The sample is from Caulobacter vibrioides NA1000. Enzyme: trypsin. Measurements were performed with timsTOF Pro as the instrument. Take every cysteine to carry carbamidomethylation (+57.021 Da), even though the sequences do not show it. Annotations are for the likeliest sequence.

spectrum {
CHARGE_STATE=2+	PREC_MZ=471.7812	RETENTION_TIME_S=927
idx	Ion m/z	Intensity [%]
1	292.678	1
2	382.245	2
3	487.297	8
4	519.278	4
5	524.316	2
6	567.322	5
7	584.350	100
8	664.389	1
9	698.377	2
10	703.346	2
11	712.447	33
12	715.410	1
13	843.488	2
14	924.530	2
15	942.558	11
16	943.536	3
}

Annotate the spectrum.
y5+: 487.30
y6+ +P: 584.35
y6++: 292.68
y7+ +K: 712.45
y8+ +M: 843.49
y6-NH3+: 567.32
parent+: 942.56

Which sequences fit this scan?
VMKPGAALR
Estimated probability: 99%

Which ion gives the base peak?
Peak at m/z 584.350, assigned y6+: the last 6 residues (PGAALR), charge 1+.

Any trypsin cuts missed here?
The peptide contains none.

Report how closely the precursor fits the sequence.
Calculation gives m/z 471.7813, hence an error of -0.2 ppm.

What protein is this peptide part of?
tRNA (guanine-N(7)-)-methyltransferase (trmB, B8GX04), residues 157 to 165.